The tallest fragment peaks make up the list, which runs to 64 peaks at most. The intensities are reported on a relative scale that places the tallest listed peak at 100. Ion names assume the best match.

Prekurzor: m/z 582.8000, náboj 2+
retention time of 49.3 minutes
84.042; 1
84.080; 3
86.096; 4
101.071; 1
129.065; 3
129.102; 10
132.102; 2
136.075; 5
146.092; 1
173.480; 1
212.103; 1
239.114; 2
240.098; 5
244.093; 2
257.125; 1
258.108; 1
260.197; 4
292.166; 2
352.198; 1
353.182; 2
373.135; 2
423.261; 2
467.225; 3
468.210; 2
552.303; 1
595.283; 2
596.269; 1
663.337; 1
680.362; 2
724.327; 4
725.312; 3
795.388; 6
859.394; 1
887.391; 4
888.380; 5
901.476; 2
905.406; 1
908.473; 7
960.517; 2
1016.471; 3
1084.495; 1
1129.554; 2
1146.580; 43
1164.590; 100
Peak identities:
84.080 → immonium K-NH3
86.096 → immonium L/I
101.071 → a(1)
132.102 → y(1)
136.075 → immonium Y
239.114 → b(2)-H2O
240.098 → b(2)-NH3
257.125 → b(2)
260.197 → y(2)
352.198 → b(3)-H2O
353.182 → b(3)-NH3
373.135 → int. DQE
423.261 → y(3)
467.225 → b(4)-H2O
468.210 → b(4)-NH3
552.303 → y(4)
595.283 → b(5)-H2O
596.269 → b(5)-NH3
663.337 → y(5)-NH3
680.362 → y(5)
724.327 → b(6)-H2O
725.312 → b(6)-NH3
795.388 → y(6)
887.391 → b(7)-H2O
888.380 → b(7)-NH3
905.406 → b(7)
908.473 → y(7)
1016.471 → b(8)-NH3
1164.590 → precursor
Interpretation: QQLDQEYKI, probability 99%
Calculated monoisotopic mass: 1163.5823 Da
Explained intensity: 71%
Cleavages seen: 7 of 8
Source protein: Probable ATP-dependent RNA helicase DDX52 (DDX52, Q9Y2R4)
Location: 164-172
Precursor neutral mass: 1163.585 Da

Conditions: The analysed material came from Homo sapiens. Recorded for this sample: run type: fraction series; strain: SK-N-MC expressing HLA-A*02:01; material: cells; health: Ewing sarcoma; treatment: untreated; extract: HLA class I peptides (bb7.2 immunoprecipitation); fraction: 7. Peptides analyzed as is, no protease digest. Analysis was carried out on Orbitrap Fusion.